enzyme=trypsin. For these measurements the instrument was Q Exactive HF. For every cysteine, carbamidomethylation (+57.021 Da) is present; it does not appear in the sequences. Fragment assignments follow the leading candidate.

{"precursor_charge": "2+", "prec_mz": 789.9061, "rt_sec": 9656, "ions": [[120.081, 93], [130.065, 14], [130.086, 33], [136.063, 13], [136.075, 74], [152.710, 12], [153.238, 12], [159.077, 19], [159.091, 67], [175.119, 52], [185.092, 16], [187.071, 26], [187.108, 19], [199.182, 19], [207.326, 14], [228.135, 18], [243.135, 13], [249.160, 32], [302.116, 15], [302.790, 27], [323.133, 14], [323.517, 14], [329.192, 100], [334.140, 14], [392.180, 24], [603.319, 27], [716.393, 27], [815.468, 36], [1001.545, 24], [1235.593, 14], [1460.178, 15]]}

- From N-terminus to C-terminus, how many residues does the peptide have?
  It contains 12 residues.

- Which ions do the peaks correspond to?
  136.075 = Imm-Y, 159.091 = Imm-W, 175.119 = y1, 815.468 = y7, 249.160 = a2, 603.319 = y5, 716.393 = y6, 392.180 = b3, 1001.545 = y8, 228.135 = int LN

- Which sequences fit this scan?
  LYDWWVLNISNR
Probability: 0.99

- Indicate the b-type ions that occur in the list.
  b3.

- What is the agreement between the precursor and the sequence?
  Expected m/z 789.9068; deviation -0.9 ppm.